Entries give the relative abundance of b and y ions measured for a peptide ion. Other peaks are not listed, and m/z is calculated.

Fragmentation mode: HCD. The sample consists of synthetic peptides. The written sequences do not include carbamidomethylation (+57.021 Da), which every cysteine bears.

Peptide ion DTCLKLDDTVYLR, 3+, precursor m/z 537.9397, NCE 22
175.119: 3% y1
217.082: 28% b2
226.137: 6% y3²⁺
275.671: 10% y4²⁺
288.203: 11% y2
326.195: 6% y5²⁺
377.113: 6% b3
383.708: 2% y6²⁺
423.705: 7% b7²⁺
441.222: 1% y7²⁺
451.266: 98% y3
481.218: 6% b8²⁺
490.197: 4% b4
497.764: 2% y8²⁺
531.742: 22% b9²⁺
550.335: 37% y4
561.811: 13% y9²⁺
581.276: 5% b10²⁺
618.353: 26% y10²⁺
651.382: 11% y5
698.369: 100% y11²⁺
731.376: 2% b6
748.893: 1% y12²⁺
766.409: 6% y6
846.403: 5% b7
881.436: 3% y7
961.430: 8% b8
994.520: 2% y8
1062.477: 15% b9
1161.546: 2% b10

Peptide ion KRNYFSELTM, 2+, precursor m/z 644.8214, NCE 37
150.058: 38% y1
251.106: 51% y2
285.203: 3% b2
355.193: 3% b5²⁺
398.709: 4% b6²⁺
399.246: 4% b3
463.230: 16% b7²⁺
519.772: 5% b8²⁺
562.310: 7% b4
709.378: 17% b5
796.410: 12% b6
925.453: 100% b7
1038.537: 15% b8
1139.584: 2% b9

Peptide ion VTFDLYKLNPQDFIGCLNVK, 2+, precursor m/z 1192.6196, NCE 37
147.113: 21% y1
201.123: 82% b2
246.181: 24% y2
348.192: 9% b3
360.224: 40% y3
463.219: 100% b4
473.308: 28% y4
576.303: 36% b5
633.339: 25% y5
645.829: 2% y11²⁺
690.360: 92% y6
717.867: 5% b12²⁺
739.366: 18% b6
791.401: 2% b13²⁺
803.444: 23% y7
823.440: 4% y14²⁺
867.461: 9% b7
950.513: 33% y8
961.514: 2% y16²⁺
980.545: 35% b8
1065.540: 18% y9
1094.588: 27% b9
1191.641: 2% b10
1193.598: 8% y10
1290.651: 63% y11
1319.699: 2% b11
1404.694: 20% y12
1434.726: 3% b12
1517.778: 9% y13
1581.795: 2% b13
1645.873: 6% y14
1808.936: 3% y15

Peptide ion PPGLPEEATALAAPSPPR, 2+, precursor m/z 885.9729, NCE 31
175.119: 8% y1
252.134: 13% b3
365.218: 91% b4
369.224: 8% y3
553.309: 29% y5
591.314: 9% b6
624.346: 17% y6
695.383: 17% y7
703.867: 19% y14²⁺
720.356: 12% b7
791.393: 7% b8
837.446: 69% y17²⁺
879.505: 11% y9
963.478: 10% b10
980.552: 17% y10
1051.589: 11% y11
1076.562: 10% b11
1147.599: 7% b12
1180.632: 11% y12
1218.636: 13% b13
1406.727: 100% y14
1576.833: 8% y16

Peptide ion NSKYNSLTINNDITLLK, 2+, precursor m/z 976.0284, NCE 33
147.113: 60% y1
202.082: 30% b2
260.197: 80% y2
330.177: 41% b3
373.281: 36% y3
474.329: 95% y4
493.241: 92% b4
587.413: 50% y5
607.283: 23% b5
682.826: 13% b12²⁺
694.315: 23% b6
702.440: 19% y6
789.892: 7% b14²⁺
807.400: 30% b7
816.483: 32% y7
875.491: 22% y15²⁺
908.447: 21% b8
930.525: 92% y8
1021.531: 21% b9
1043.609: 51% y9
1144.657: 100% y10
1249.617: 7% b11
1257.741: 32% y11
1344.773: 45% y12
1364.644: 10% b12
1458.816: 61% y13
1621.880: 44% y14

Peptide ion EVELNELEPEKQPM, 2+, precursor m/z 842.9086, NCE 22
150.058: 2% y1
229.118: 2% b2
247.111: 100% y2
358.161: 6% b3
375.170: 5% y3
471.245: 2% b4
503.265: 4% y4
585.288: 2% b5
632.307: 1% y5
655.827: 1% b11²⁺
664.332: 3% y11²⁺
714.330: 5% b6
719.857: 8% b12²⁺
728.853: 2% y12²⁺
729.360: 33% y6
768.383: 3% b13²⁺
827.415: 4% b7
858.403: 7% y7
956.457: 14% b8
971.487: 4% y8
1053.510: 1% b9
1100.529: 2% y9
1182.552: 1% b10
1214.572: 5% y10
1310.647: 4% b11
1327.656: 2% y11
1438.706: 32% b12
1456.699: 1% y12

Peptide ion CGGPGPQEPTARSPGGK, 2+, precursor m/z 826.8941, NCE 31
147.113: 8% y1
275.081: 11% b3
358.208: 35% y4
429.155: 19% b5
601.342: 6% y6
612.820: 10% y12²⁺
654.266: 8% b7
689.857: 64% y14²⁺
718.368: 50% y15²⁺
746.879: 10% y16²⁺
783.309: 8% b8
870.479: 100% y9
999.522: 21% y10
1224.633: 25% y12